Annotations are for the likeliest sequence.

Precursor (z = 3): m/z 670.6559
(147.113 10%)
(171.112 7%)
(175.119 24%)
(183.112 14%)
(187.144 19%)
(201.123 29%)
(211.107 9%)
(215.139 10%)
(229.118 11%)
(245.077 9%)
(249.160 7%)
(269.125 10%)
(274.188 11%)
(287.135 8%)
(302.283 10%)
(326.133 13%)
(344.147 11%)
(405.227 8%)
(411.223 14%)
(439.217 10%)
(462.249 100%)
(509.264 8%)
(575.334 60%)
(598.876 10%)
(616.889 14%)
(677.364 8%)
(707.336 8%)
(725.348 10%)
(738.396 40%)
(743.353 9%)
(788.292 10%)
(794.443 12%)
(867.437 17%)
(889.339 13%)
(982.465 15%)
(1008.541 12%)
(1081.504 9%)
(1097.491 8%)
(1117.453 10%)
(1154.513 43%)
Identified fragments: 171.112 (int IG); 175.119 (y1); 187.144 (int TL-CO); 201.123 (a2); 211.107 (b2-H2O); 215.139 (int TL); 229.118 (b2); 245.077 (int DE); 269.125 (int GQT-H2O); 274.188 (y2); 287.135 (int GQT); 326.133 (b3-H2O); 344.147 (b3); 405.227 (y3); 439.217 (b4-H2O); 462.249 (y4); 575.334 (y5); 725.348 (b7-H2O); 738.396 (y6); 743.353 (b7); 867.437 (y7); 982.465 (y8); 1097.491 (y9); 1154.513 (y10)
Proposed peptide: EVDIGQTLGDDEYIGMVR
Match confidence: 99%
PTMs: none
Calculated monoisotopic mass: 2008.9412 Da
Intensity explained: 74%
Bonds covered: 13 of 17
Protein: Geranylgeranyl diphosphate reductase, chloroplastic (GGR, D7FRX5)
Location: 127-144
Protein's organism: Ectocarpus siliculosus
Precursor neutral mass: 2008.946 Da
Order not fixed by the main ion series: E1-V2, I4-T7

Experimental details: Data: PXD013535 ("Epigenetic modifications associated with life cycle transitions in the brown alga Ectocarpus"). In terms of species, the sample is from Ectocarpus siliculosus. The sample: strain: Ec32; material: histones from isolated nuclei; extract: acid-extracted histones, SDS-PAGE gel band, protease digest. The proteins had been digested by trypsin. Instrument: Q Exactive HF-X (fragmentation by HCD).